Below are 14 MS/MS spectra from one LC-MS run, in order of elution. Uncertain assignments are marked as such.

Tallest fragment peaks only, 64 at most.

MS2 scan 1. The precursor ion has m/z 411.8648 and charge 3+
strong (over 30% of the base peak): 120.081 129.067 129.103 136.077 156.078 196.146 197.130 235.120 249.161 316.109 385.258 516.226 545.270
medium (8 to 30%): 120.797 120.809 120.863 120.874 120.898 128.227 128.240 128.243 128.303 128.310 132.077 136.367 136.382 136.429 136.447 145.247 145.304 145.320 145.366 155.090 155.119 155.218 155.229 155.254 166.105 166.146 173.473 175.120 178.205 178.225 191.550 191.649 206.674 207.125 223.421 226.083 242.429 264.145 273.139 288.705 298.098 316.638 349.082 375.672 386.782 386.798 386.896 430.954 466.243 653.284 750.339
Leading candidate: QINQPHTVC(+57.02)H - 90%
Modified residues: carbamidomethylation on C9
Monoisotopic mass: 1232.5720 Da
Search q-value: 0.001
Cleavage: one end was not made by the enzyme
Residues the ladder does not order: Q1-Q4, T7-V8
Fragment matches:
y1	156.078
y2	316.109
y4	516.226
y5	653.284
y6	750.339
y6^2	375.672
y2-H2O	298.098
b4-H2O	466.243

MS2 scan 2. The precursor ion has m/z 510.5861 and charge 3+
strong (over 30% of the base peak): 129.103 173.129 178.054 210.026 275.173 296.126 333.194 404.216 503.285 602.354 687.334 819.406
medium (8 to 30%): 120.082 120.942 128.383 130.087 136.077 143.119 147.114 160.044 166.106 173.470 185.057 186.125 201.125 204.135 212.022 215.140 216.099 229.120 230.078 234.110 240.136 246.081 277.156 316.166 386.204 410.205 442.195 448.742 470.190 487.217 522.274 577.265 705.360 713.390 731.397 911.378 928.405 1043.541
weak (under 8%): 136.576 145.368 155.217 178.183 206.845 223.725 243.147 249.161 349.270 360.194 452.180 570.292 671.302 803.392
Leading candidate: DNEKPSQEVVEAGK - 99%
Modified residues: none
Monoisotopic mass: 1528.7369 Da
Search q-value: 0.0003
Cleavage: one end was not made by the enzyme
Residues the ladder does not order: D1-N2, E3-K4, P5-S6
Fragment matches:
y1	147.114
y2	204.135
y3	275.173
y4	404.216
y5	503.285
y6	602.354
y7	731.397
y10	1043.541
y10^2	522.274
b2	230.078
b4	487.217
b6	671.302
b8	928.405
y1-H2O	129.103
y1-NH3	130.087
y2-H2O	186.125
y4-H2O	386.204
y7-H2O	713.390
b4-NH3	470.190
b8-NH3	911.378
internal-PSQE	442.195

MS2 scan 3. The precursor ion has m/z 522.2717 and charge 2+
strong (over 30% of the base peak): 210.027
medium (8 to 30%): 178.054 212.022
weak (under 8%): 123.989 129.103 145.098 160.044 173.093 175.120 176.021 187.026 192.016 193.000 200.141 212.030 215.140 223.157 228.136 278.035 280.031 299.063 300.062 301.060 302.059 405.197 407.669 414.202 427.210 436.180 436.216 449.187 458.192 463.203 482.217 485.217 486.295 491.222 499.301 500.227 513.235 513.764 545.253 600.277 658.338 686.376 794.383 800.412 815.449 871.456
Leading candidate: TAGQEAPELK - 35%; else other - 65%
Fragment matches:
y4	486.295
y6	686.376
y8	871.456
b2	173.093
y1-H2O	129.103
a2	145.098
prec-NH3^2	513.764

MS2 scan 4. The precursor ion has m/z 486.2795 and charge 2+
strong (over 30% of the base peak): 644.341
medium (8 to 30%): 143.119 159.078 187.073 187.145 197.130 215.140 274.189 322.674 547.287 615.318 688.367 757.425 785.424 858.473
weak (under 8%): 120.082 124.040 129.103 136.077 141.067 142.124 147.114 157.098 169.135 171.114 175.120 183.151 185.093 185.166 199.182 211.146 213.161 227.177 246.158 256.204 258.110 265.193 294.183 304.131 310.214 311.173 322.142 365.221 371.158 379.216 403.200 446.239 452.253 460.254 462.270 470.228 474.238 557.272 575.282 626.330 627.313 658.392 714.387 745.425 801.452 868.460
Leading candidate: ITLPSGEVR - 99%
Modified residues: none
Monoisotopic mass: 970.5447 Da
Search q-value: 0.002
Cleavage: one end was not made by the enzyme
Residues the ladder does not order: G6-E7
Fragment matches:
y1	175.120
y2	274.189
y4	460.254
y5	547.287
y6	644.341
y6^2	322.674
y7	757.425
y7^2	379.216
y8	858.473
b2	215.140
y6-H2O	626.330
y6-NH3	627.313
b2-H2O	197.130
b3-H2O	310.214
a2	187.145
internal-PS-CO	157.098
internal-GE-CO	159.078
internal-LP-CO	183.151
internal-PS	185.093
internal-GE	187.073
internal-LP	211.146
internal-PSGE	371.158
internal-PSGEV	470.228

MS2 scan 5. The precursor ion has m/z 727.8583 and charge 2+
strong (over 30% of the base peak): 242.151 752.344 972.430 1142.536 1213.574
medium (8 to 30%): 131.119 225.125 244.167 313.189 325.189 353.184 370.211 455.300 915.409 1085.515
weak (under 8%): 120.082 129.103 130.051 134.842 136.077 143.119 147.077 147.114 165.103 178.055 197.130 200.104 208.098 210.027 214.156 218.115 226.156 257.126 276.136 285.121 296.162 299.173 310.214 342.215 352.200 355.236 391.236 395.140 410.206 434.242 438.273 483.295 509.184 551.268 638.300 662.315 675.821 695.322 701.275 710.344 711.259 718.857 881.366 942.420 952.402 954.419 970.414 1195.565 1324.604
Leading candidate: LQAGIGYGGSC(+57.02)FPK - 99%
Modified residues: carbamidomethylation on C11
Monoisotopic mass: 1453.7024 Da
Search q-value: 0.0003
Cleavage: one end was not made by the enzyme
Residues the ladder does not order: L1-Q2
Fragment matches:
y1	147.114
y2	244.167
y3	391.236
y4	551.268
y5	638.300
y6	695.322
y7	752.344
y8	915.409
y9	972.430
y10	1085.515
y11	1142.536
y12	1213.574
b2	242.151
b3	313.189
b4	370.211
b5	483.295
y1-H2O	129.103
y2-H2O	226.156
y9-H2O	954.419
y12-H2O	1195.565
y13-NH3	1324.604
y13-H2O^2	662.315
b2-NH3	225.125
b3-NH3	296.162
b4-H2O	352.200
b4-NH3	353.184
a2	214.156
a4	342.215
a5	455.300
prec-H2O^2	718.857
internal-QA	200.104
internal-QAG	257.126
internal-AGIG	299.173
internal-SC(+57.02)F	395.140
F immonium	120.082
Y immonium	136.077

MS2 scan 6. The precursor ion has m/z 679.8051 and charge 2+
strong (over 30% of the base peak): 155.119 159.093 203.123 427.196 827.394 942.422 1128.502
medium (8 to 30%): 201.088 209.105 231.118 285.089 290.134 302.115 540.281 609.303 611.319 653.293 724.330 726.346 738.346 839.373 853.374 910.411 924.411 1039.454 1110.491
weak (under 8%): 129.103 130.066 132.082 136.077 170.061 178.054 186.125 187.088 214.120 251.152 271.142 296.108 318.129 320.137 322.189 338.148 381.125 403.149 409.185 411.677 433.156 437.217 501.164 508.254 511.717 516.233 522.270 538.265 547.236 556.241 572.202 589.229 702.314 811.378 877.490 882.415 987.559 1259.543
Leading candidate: VMWDTDAIHAEA - 99%
Modified residues: none
Monoisotopic mass: 1357.5973 Da
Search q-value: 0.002
Cleavage: one end was not made by the enzyme
Residues the ladder does not order: A10-A12
Fragment matches:
y3	290.134
y4	427.196
y5	540.281
y6	611.319
y7	726.346
y8	827.394
y9	942.422
y10	1128.502
y11	1259.543
b2	231.118
y2-H2O	201.088
y4-H2O	409.185
y5-H2O	522.270
y9-H2O	924.411
y10-H2O	1110.491
a2	203.123
internal-HA	209.105
internal-IH	251.152
internal-WD	302.115
internal-MW	318.129
internal-HAE-H2O	320.137
internal-AIH	322.189
internal-HAE	338.148
internal-DTDA	403.149
internal-MWD	433.156
internal-DAIH	437.217
W immonium	159.093

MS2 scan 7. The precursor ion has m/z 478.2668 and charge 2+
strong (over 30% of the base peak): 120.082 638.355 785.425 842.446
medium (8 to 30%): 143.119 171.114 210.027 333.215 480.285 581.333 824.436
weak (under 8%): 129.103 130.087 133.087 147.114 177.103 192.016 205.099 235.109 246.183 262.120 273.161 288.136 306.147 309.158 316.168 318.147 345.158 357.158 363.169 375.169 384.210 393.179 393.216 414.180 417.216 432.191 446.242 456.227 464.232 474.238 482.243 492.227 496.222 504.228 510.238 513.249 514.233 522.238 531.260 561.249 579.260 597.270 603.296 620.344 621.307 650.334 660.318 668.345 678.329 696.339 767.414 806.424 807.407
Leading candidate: IGFGTFSVK - 99%
Modified residues: none
Monoisotopic mass: 954.5175 Da
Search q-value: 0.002
Cleavage: one end was not made by the enzyme
Residues the ladder does not order: none
Fragment matches:
y1	147.114
y2	246.183
y3	333.215
y4	480.285
y5	581.333
y6	638.355
y7	785.425
y7^2	393.216
y8	842.446
b2	171.114
y1-H2O	129.103
y1-NH3	130.087
y6-H2O	620.344
y7-H2O	767.414
y7-H2O^2	384.210
y8-H2O	824.436
a2	143.119
internal-GF-CO	177.103
internal-GF	205.099
internal-FS	235.109
internal-GFG	262.120
internal-FGT-H2O	288.136
internal-FGT	306.147
internal-GFGT	363.169
internal-GTFS	393.179
F immonium	120.082

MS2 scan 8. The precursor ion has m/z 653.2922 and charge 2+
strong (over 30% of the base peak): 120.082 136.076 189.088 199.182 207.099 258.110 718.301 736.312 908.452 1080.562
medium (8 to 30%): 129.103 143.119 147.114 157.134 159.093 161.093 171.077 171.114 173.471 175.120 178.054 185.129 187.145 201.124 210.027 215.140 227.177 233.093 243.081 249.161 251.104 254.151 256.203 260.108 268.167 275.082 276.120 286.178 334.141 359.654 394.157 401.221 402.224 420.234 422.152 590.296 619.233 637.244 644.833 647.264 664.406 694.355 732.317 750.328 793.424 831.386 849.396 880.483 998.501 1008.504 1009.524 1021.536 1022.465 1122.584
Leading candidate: VC(+57.02)GGFGSAIYSTS - 75%; else other - 25%
Fragment matches:
y2	207.099
b2	260.108
b8	736.312
b9	849.396
y2-H2O	189.088
y3-H2O	276.120
b7-H2O	647.264
b8-H2O	718.301
b9-H2O	831.386
internal-C(+57.02)GG	275.082
internal-C(+57.02)GGF	422.152
F immonium	120.082
Y immonium	136.076

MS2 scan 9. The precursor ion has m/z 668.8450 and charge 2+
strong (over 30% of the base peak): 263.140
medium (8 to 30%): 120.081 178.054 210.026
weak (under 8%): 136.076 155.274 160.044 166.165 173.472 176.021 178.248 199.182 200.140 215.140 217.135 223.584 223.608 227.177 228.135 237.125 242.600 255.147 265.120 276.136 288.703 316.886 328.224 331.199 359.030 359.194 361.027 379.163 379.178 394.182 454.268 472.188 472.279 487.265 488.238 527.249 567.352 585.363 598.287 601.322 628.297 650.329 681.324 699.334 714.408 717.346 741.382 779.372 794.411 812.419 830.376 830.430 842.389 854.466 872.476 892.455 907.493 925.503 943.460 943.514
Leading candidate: IITSGIEGTAMPF - 99%
Modified residues: none
Monoisotopic mass: 1335.6744 Da
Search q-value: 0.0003
Cleavage: one end was not made by the enzyme
Residues the ladder does not order: S4-G5, G8-T9, P12-F13
Fragment matches:
y2	263.140
y3	394.182
b2	227.177
b3	328.224
b5	472.279
b6	585.363
b7	714.408
b9	872.476
b10	943.514
b5-H2O	454.268
b6-H2O	567.352
b9-H2O	854.466
b10-H2O	925.503
a2	199.182
internal-IT	215.140
internal-ITSG	359.194
F immonium	120.081

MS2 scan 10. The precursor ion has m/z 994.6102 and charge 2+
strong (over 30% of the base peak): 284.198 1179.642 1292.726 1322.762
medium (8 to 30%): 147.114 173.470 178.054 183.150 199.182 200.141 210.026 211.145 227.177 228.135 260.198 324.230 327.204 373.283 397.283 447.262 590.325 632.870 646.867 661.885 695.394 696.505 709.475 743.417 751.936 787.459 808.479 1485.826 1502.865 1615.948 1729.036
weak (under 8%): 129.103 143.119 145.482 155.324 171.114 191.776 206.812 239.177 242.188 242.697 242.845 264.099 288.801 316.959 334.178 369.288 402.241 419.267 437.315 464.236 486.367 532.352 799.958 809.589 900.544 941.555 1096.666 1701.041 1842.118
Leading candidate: (+57.02)-AVVLLRPEEDIPLIIIK - 30%; else other - 70%
Fragment matches:
y1	147.114
y2	260.198
y3	373.283
y4	486.367
y6	696.505
y7	809.589
b2	228.135
b3	327.204
b6	709.475
b10	1179.642
b10^2	590.325
b11	1292.726
b11^2	646.867
b12^2	695.394
b13	1502.865
b13^2	751.936
b14	1615.948
b14^2	808.479
b15	1729.036
b16	1842.118
y1-H2O	129.103
y2-H2O	242.188
b13-NH3	1485.826
b13-NH3^2	743.417
b14-NH3^2	799.958
a2	200.141
a15	1701.041
internal-IP-CO	183.150
internal-LL-CO	199.182
internal-IP	211.145
internal-LL	227.177
internal-IPL	324.230
internal-IPLI	437.315

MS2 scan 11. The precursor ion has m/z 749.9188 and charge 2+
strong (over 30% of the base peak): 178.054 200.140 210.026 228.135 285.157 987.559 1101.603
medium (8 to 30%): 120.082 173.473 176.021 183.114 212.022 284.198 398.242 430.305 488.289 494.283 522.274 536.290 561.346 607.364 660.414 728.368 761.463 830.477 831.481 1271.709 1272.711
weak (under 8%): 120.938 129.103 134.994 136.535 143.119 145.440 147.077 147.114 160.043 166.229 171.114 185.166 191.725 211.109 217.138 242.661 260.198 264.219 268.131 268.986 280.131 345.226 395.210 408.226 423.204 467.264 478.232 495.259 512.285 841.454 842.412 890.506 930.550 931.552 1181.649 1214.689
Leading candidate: NLGLNPETVMGLIK - 99%
Modified residues: none
Monoisotopic mass: 1497.8225 Da
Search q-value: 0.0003
Cleavage: one end was not made by the enzyme
Residues the ladder does not order: N1-L2, G11-L12
Fragment matches:
y1	147.114
y2	260.198
y4	430.305
y5	561.346
y6	660.414
y7	761.463
y8	890.506
y9	987.559
y9^2	494.283
y10	1101.603
y11	1214.689
y12	1271.709
b2	228.135
b3	285.157
b4	398.242
b5	512.285
y1-H2O	129.103
b2-NH3	211.109
b3-NH3	268.131
b5-NH3	495.259
a2	200.140
internal-LG-CO	143.119
internal-LG	171.114
internal-LGL	284.198
y12 13C	1272.711

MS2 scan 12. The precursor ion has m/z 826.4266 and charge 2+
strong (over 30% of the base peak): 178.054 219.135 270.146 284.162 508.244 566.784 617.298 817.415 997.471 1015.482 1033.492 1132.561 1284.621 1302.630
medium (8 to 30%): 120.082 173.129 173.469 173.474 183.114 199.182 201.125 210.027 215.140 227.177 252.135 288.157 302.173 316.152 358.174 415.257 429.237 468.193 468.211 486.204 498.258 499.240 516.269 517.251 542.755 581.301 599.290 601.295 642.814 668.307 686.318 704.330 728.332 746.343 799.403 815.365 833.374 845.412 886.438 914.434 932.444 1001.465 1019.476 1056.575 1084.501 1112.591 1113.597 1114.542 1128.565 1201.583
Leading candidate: ISSPTMSLSEVSTLIS - 99%
Modified residues: none
Monoisotopic mass: 1650.8386 Da
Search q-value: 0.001
Cleavage: one end was not made by the enzyme
Residues the ladder does not order: I1-S2, P4-M6, S9-E10, S12-L14, I15-S16
Fragment matches:
y2	219.135
b2	201.125
b3	288.157
b6	617.298
b7	704.330
b8	817.415
b10	1033.492
b11	1132.561
y4-H2O	415.257
b2-H2O	183.114
b3-H2O	270.146
b6-H2O	599.290
b7-H2O	686.318
b8-H2O	799.403
b9-H2O	886.438
b10-H2O	1015.482
b11-H2O	1114.542
b12-H2O	1201.583
b13-H2O	1302.630
a2	173.129
internal-LI-CO	199.182
internal-TL	215.140
internal-LI	227.177
internal-STL-H2O	284.162
internal-STL	302.173
internal-SEV	316.152
internal-LSEV	429.237

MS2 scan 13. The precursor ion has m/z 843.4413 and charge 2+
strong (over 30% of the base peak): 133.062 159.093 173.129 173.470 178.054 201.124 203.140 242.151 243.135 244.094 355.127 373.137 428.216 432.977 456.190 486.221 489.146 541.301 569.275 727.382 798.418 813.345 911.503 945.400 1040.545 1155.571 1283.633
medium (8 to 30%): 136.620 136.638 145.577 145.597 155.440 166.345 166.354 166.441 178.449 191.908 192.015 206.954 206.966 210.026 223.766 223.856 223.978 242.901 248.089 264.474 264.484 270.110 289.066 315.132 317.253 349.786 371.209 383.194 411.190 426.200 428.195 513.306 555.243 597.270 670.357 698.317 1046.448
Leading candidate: LQGEIWALEDQLSLA - 99%
Modified residues: none
Monoisotopic mass: 1684.8672 Da
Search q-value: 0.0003
Cleavage: one end was not made by the enzyme
Residues the ladder does not order: L1-Q2, G3-E4, L12-S13, L14-A15
Fragment matches:
y2	203.140
b2	242.151
b4	428.216
b5	541.301
b6	727.382
b7	798.418
b8	911.503
b9	1040.545
b10	1155.571
b11	1283.633
y5-H2O	513.306
b4-NH3	411.190
internal-QGE	315.132
internal-EDQ-H2O	355.127
internal-IWA	371.209
internal-EDQ	373.137
internal-LEDQ	486.221
W immonium	159.093

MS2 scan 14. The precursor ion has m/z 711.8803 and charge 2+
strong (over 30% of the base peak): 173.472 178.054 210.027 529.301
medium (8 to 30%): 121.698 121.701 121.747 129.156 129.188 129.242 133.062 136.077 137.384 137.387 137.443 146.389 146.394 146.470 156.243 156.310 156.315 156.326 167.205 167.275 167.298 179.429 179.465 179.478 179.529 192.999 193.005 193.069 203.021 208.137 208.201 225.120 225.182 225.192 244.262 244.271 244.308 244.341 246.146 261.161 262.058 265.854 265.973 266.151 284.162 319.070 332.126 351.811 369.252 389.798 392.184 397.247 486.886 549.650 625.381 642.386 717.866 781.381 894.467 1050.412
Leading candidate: EIDYLFLPSVIN - 45%; else other - 55%
Fragment matches:
y1	133.062
y2	246.146
y5	529.301
y6	642.386
b6	781.381
b7	894.467
Y immonium	136.077

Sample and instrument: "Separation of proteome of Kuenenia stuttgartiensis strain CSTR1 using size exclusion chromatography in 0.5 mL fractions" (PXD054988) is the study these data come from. Organism(s): Candidatus Kuenenia stuttgartensis. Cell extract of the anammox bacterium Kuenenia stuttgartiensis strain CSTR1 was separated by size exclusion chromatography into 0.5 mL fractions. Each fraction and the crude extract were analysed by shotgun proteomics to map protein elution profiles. The sample: run type: fraction series; strain: CSTR1; material: cell extract; extract: size exclusion fraction F3 (0.5 mL); fraction: F3. The enzyme used for digestion was trypsin. The instrument was Orbitrap Fusion, and the fragmentation method was HCD.